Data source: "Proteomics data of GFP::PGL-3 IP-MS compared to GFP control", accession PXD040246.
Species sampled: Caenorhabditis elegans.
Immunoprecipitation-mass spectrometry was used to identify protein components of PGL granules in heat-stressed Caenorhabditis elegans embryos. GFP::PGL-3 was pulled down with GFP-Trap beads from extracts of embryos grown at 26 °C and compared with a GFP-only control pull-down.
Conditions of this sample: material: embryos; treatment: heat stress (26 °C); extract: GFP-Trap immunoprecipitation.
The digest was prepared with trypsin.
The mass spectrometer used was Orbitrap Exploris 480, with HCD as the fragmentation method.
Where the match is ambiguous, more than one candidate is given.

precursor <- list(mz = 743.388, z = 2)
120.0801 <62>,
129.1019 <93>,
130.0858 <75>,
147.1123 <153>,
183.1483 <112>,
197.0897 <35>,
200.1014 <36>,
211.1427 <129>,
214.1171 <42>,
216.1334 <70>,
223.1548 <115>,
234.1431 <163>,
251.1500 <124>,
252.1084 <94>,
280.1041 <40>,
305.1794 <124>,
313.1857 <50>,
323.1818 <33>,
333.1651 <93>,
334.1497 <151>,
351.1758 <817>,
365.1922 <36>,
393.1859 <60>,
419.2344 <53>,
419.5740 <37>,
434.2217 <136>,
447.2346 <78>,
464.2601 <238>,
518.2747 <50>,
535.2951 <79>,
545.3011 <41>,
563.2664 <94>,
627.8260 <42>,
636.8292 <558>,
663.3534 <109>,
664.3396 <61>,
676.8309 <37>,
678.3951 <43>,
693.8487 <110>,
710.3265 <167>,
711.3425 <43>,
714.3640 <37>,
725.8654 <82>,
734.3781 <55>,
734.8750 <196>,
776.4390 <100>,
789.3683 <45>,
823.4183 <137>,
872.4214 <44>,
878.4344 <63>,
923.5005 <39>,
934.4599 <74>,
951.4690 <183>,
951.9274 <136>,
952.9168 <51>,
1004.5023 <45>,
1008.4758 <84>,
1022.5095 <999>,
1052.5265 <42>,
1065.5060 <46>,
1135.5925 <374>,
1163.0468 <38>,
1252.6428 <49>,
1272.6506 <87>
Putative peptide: VNHIAQLFEEASK [0.99]
PTMs: none | Calculated mass: 1484.7623 Da | Bond coverage: 12 of 12 | Protein match: Guanyl-specific ribonuclease pgl-1 (pgl-1, Q9TZQ3) | Precursor neutral mass: 1484.761 Da
Annotation:
imm. F	120.0801
y1-H2O	129.1019
y1-NH3	130.0858
y1	147.1123
b2-NH3	197.0897
internal AQ	200.1014
b2	214.1171
y2-H2O	216.1334
internal HI-CO	223.1548
y2	234.1431
internal HI	251.1500
internal NH	252.1084
y3	305.1794
internal IAQ	313.1857
a3	323.1818
b3-H2O	333.1651
b3-NH3	334.1497
b3	351.1758
internal NHI	365.1922
y4	434.2217
b4-NH3	447.2346
b4	464.2601
b5-NH3	518.2747
b5	535.2951
y5	563.2664
y11-H2O++	627.8260
y11++	636.8292
b6	663.3534
y12++	693.8487
y6	710.3265
precursor-H2O++	734.3781
precursor-NH3++	734.8750
b7	776.4390
y7	823.4183
b8	923.5005
y8	951.4690
y9-H2O	1004.5023
y9	1022.5095
y10	1135.5925
y11	1272.6506